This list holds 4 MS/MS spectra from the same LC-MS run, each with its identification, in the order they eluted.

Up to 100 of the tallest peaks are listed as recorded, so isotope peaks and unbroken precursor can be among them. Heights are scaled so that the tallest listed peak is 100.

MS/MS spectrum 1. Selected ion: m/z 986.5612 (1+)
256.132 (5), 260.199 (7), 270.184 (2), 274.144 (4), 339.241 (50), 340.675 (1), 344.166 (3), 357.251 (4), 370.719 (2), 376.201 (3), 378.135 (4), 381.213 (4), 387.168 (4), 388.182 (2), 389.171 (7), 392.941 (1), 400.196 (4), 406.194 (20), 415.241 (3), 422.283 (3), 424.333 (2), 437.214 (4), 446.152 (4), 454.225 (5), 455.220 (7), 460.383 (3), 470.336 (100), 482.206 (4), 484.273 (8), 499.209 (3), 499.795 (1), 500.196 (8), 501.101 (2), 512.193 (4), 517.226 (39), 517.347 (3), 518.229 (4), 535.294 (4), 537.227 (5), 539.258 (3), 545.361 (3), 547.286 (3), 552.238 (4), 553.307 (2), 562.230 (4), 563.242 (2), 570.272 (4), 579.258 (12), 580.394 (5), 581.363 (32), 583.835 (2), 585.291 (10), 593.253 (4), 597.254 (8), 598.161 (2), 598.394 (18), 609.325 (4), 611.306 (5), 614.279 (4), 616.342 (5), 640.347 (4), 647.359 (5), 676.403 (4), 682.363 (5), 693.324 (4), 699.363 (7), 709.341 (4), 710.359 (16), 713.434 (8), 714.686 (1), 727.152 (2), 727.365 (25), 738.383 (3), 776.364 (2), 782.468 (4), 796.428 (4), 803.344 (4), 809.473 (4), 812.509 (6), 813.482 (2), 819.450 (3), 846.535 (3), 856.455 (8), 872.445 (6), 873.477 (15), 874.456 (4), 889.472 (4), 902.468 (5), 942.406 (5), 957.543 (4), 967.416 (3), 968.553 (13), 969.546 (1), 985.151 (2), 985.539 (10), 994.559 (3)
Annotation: y4 at 470.336; internal-PLK at 339.241; b5 at 517.226; y5-NH3 at 581.363; b7 at 727.365; y5 at 598.394; b7-NH3 at 710.359; precursor-H2O at 968.553; b6-NH3 at 597.254; y6 at 713.434; b5-NH3 at 500.196; b4 at 389.171; y2 at 260.199; a7 at 699.363; y7 at 812.509; b3 at 274.144; b6 at 614.279; b5 13C at 518.229; b7-H2O at 709.341; b5-H2O at 499.209; precursor-H2O 13C at 969.546
ID: SSVDQPLKI - 0.99
Organism: Homo sapiens
Measured neutral mass: 985.554 Da

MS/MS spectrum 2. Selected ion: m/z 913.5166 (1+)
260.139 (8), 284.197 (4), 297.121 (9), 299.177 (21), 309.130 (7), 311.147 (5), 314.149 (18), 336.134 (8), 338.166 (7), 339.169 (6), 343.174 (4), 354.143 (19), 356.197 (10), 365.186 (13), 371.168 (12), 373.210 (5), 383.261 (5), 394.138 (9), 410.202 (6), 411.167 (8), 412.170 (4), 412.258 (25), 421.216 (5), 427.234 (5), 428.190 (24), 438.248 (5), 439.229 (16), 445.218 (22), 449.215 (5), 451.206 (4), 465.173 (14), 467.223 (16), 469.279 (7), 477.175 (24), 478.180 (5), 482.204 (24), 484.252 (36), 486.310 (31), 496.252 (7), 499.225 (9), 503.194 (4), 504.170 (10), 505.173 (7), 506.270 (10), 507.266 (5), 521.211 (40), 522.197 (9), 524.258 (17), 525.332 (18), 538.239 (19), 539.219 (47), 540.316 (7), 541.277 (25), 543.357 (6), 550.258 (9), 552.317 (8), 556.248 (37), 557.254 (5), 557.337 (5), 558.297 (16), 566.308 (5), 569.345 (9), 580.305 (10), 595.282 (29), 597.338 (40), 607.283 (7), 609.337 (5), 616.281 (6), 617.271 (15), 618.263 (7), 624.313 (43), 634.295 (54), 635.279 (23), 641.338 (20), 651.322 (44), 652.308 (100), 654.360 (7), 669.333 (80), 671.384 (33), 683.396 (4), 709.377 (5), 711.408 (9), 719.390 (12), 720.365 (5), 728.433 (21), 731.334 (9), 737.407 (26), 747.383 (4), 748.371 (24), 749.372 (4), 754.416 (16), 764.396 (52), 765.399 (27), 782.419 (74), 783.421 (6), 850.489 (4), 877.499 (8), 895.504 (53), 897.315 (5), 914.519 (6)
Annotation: b7-NH3 at 652.308; b7 at 669.333; b8 at 782.419; precursor-H2O at 895.504; b6-NH3 at 539.219; b7-H2O at 651.322; b6 at 556.248; internal-GQLL at 412.258; b5 at 428.190; y7 at 728.433; internal-GQL at 299.177; a7 at 641.338; b6-H2O at 538.239; b4-NH3 at 354.143; internal-QGQ at 314.149; a8 at 754.416; b4 at 371.168; y7-NH3 at 711.408; b5-NH3 at 411.167; b8 13C at 783.421; y5 at 543.357; b6 13C at 557.254; internal-QGQL at 427.234; a4 at 343.174; b5-NH3 13C at 412.170
ID: GQGQGQLLI - 0.99
Organism: Homo sapiens
Measured neutral mass: 912.509 Da

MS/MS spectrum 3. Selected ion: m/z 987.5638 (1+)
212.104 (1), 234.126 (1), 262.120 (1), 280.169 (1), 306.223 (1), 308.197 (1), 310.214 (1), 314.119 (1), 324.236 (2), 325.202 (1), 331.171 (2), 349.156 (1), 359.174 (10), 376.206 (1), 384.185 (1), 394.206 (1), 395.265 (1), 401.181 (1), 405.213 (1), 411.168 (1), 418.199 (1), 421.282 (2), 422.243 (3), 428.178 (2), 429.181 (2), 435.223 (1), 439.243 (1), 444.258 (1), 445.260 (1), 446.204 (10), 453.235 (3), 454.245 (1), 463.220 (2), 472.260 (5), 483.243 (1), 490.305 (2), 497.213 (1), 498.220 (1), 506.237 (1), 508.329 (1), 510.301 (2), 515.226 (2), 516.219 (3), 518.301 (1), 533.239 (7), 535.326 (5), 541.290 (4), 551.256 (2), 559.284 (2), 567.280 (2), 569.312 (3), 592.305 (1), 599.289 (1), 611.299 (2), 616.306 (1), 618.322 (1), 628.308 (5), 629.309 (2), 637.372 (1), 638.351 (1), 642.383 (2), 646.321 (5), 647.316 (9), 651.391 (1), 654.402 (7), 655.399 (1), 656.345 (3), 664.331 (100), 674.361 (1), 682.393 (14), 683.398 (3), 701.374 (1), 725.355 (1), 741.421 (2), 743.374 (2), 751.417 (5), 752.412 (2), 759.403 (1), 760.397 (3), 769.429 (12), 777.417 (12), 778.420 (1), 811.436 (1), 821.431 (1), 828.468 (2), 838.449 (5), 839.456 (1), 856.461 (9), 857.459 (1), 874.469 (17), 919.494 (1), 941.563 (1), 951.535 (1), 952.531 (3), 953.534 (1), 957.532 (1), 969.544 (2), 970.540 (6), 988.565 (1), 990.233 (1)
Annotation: y6 at 664.331; y8 at 874.469; b6 at 682.393; b7 at 769.429; y7 at 777.417; internal-PNF at 359.174; internal-PNFS at 446.204; b8 at 856.461; a6 at 654.402; internal-PNFSS at 533.239; b5 at 535.326; b7-H2O at 751.417; b8-H2O at 838.449; y6-H2O at 646.321; internal-LPNF at 472.260; y7-NH3 at 760.397; y4 at 453.235; internal-PLPNFS at 656.345; internal-PLPNF at 569.312; b6 13C at 683.398; internal-PLPN at 422.243; y5 at 567.280; precursor-H2O at 969.544; b7-H2O 13C at 752.412; a8 at 828.468; b4 at 421.282; internal-NF-CO at 234.126; a6 13C at 655.399; internal-PN at 212.104; b5-NH3 at 518.301; y7 13C at 778.420; internal-NFS at 349.156; b8-H2O 13C at 839.456; y7-H2O at 759.403; y4-H2O at 435.223; internal-PLP at 308.197; y4 13C at 454.245; internal-NF at 262.120; b8 13C at 857.459
ID: LPLPNFSSL - 0.99
Organism: Homo sapiens
Measured neutral mass: 986.557 Da

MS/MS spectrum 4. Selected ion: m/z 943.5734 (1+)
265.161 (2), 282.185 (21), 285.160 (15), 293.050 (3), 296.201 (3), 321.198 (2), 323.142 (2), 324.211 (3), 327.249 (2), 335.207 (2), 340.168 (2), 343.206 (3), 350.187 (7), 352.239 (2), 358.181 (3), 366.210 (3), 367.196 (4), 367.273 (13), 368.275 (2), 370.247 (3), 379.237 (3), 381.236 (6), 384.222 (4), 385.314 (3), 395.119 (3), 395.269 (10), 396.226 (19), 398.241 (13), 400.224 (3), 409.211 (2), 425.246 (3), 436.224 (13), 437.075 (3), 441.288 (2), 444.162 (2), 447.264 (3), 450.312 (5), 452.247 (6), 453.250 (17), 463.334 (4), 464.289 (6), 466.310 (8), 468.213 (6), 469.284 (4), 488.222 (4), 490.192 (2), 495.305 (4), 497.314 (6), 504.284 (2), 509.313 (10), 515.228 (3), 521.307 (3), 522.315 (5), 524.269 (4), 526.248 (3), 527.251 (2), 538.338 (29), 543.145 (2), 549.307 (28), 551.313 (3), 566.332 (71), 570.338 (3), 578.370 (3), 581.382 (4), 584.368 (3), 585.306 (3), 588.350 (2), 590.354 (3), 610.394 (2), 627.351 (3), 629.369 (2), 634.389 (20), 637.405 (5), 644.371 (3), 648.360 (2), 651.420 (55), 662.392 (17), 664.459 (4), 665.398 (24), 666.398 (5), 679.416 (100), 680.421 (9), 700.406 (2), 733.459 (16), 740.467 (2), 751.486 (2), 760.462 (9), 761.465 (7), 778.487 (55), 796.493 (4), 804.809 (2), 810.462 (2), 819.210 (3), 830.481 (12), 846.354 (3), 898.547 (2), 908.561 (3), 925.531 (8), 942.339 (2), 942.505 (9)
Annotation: b7 at 679.416; b6 at 566.332; a7 at 651.420; b8 at 778.487; a6 at 538.338; y5 at 549.307; b3 at 282.185; internal-PAIN at 396.226; y6 at 662.392; internal-PAING at 453.250; internal-ING at 285.160; internal-INGI at 398.241; a4 at 367.273; y8 at 830.481; b4 at 395.269; b5 at 509.313; b7 13C at 680.421; internal-NGIV at 384.222; y2 at 265.161; a4 13C at 368.275
ID: LPAINGIVF - 0.99
Measured neutral mass: 942.566 Da

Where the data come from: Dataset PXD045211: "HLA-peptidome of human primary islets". The sample is from Homo sapiens. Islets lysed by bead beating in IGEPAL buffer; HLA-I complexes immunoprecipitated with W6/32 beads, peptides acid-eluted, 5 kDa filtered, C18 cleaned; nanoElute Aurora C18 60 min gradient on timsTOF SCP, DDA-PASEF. The sample: material: pancreatic islets; clinical group: non-diabetic donor; treatment: none (untreated); extract: HLA class I-bound peptides (W6/32 immunoprecipitation). No protease digestion was performed before the peptides were measured. Recorded on timsTOF SCP.